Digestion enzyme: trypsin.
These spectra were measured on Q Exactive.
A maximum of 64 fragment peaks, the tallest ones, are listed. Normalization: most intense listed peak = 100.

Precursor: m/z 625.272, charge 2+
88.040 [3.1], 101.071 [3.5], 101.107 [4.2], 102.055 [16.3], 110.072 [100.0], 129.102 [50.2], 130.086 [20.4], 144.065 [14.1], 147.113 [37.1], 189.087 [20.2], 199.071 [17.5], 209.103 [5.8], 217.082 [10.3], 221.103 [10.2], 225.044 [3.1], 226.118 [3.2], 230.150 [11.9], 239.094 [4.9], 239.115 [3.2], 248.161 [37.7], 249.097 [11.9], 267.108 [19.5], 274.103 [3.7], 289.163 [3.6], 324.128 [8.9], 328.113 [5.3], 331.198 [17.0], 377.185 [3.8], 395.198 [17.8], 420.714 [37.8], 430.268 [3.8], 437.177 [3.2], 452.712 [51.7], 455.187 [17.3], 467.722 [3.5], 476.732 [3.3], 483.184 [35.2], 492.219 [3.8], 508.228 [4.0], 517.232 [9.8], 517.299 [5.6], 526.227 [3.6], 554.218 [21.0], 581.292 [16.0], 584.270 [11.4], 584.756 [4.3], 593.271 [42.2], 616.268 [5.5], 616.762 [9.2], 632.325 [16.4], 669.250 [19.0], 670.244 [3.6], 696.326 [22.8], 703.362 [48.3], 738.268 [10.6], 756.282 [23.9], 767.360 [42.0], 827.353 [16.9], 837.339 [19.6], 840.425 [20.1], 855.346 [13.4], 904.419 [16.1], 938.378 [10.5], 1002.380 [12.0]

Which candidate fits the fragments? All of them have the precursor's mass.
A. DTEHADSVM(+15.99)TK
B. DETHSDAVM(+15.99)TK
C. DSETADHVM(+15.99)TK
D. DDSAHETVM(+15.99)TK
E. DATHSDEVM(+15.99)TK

Final answer: A, DTEHADSVM(+15.99)TK.

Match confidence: high, 99%
Identified fragments:
- a1, 88.040
- imm(K), 101.107
- imm(E), 102.055
- imm(H), 110.072
- y1-H2O, 129.102
- y1-NH3, 130.086
- y1, 147.113
- a2, 189.087
- b2-H2O, 199.071
- internal HA, 209.103
- b2, 217.082
- y2-H2O, 230.150
- internal EH-CO, 239.115
- y2, 248.161
- internal EH-H2O, 249.097
- internal EH, 267.108
- internal ADS, 274.103
- internal HAD, 324.128
- b3-H2O, 328.113
- y3-CH4SO, 331.198
- y3-H2O, 377.185
- y3, 395.198
- y8-CH4SO²⁺, 420.714
- y4-CH4SO, 430.268
- y8²⁺, 452.712
- a4, 455.187
- b4, 483.184
- y9-H2O²⁺, 508.228
- y9²⁺, 517.232
- y5-CH4SO, 517.299
- a5, 526.227
- b5, 554.218
- y5, 581.292
- prec-CH4SO²⁺, 593.271
- prec-H2O²⁺, 616.268
- prec-NH3²⁺, 616.762
- y6-CH4SO, 632.325
- b6, 669.250
- y6, 696.326
- y7-CH4SO, 703.362
- b7-H2O, 738.268
- b7, 756.282
- y7, 767.360
- a8, 827.353
- b8-H2O, 837.339
- y8-CH4SO, 840.425
- b8, 855.346
- y8, 904.419
- b9-CH4SO, 938.378
- b9, 1002.380